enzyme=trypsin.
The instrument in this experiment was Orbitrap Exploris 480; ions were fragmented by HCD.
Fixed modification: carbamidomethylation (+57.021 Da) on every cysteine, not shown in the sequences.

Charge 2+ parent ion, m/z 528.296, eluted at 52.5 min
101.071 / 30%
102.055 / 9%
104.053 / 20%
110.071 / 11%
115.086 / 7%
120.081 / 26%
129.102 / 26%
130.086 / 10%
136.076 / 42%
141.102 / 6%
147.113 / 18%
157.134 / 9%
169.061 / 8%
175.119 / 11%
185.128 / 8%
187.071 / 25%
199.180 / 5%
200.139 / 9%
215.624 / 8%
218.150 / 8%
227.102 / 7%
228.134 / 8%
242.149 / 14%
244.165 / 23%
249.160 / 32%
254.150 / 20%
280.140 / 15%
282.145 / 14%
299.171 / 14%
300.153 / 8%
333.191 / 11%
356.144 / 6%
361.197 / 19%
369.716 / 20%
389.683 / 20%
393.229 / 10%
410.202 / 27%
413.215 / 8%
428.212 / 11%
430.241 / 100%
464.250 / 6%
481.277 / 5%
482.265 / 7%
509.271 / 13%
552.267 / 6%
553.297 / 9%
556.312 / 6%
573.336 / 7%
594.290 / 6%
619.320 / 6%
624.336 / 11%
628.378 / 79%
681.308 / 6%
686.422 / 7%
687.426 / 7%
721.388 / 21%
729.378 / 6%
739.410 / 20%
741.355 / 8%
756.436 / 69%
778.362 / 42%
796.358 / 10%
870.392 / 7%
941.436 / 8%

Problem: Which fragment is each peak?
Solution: 430.241 -> y4, 628.378 -> y6, 756.436 -> y7, 101.071 -> imm. Q, 410.202 -> b4-H2O, 187.071 -> b2, 739.410 -> y7-NH3, 369.716 -> y7-H2O²⁺, 282.145 -> b3-H2O, 299.171 -> internal-GIQ, 242.149 -> internal-IQ, 509.271 -> b5-H2O, 428.212 -> b4, 333.191 -> y3, 175.119 -> y1, 200.139 -> internal-QV-CO, 102.055 -> a1, 228.134 -> internal-QV, 300.153 -> b3, 169.061 -> b2-H2O, 413.215 -> y4-NH3

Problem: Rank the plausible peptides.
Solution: EGIQVVPSAR
How sure: secure, 99%
Likely also present: AAHLPEQM(+15.99)IQNIAK, 3+, precursor 527.28. Ions: 147.113 -> y1, 218.150 -> y2, 280.140 -> b3, 573.336 -> y5, 619.320 -> b6, 686.422 -> y6